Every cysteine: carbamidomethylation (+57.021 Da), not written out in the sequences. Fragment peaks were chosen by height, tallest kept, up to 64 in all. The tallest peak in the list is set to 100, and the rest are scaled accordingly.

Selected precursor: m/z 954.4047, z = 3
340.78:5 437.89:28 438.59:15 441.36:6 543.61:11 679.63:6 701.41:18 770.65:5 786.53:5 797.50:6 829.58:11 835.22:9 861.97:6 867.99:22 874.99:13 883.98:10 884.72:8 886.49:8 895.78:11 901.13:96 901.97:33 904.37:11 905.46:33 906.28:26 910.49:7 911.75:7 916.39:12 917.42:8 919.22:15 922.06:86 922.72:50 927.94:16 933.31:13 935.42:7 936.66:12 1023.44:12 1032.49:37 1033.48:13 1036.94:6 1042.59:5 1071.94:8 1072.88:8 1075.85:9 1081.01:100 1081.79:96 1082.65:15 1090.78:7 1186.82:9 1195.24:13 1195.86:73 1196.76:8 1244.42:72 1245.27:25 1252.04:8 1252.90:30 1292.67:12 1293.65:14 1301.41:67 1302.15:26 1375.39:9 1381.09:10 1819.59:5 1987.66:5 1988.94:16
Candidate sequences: {"IM[+15.9949]NPNDPEYNSDSQS[+79.9663]QAPPHPPSSR": "50%", "IM[+15.9949]NPNDPEYNSDS[+79.9663]QSQAPPHPPSSR": "30%", "IM[+15.9949]NPNDPEYNS[+79.9663]DSQSQAPPHPPSSR": "20%"}
The site of the modification is ambiguous.
Measured neutral mass: 2860.192 Da
Interpreted peaks (top candidate): 340.78: y6++ | 437.89: y8++ | 679.63: y13-H3PO4++ | 701.41: b6 | 797.50: y21+++ | 829.58: y15++ | 867.99: y23+++ | 919.22: y17-H3PO4++ | 922.06: precursor-H3PO4+++ | 1023.44: y18-H2O++ | 1032.49: y18++ | 1042.59: b19-H3PO4++ | 1071.94: y19-H2O++ | 1081.01: y19++ | 1195.86: y21++ | 1244.42: y22++ | 1301.41: y23++ | 1987.66: b17

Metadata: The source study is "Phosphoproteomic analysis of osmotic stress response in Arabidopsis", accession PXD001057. This sample is of Arabidopsis thaliana origin. Sample details: strain: Columbia-0; genotype: wild type; time: 10 d growth, 5 min treatment; medium: modified Murashige and Skoog liquid medium with 1% sucrose; extract: soluble fraction, phosphopeptides enriched by TiO2; fraction: SCX fraction 8. The data come from LTQ Orbitrap. Expect fragment mass errors of up to 0.5 m/z.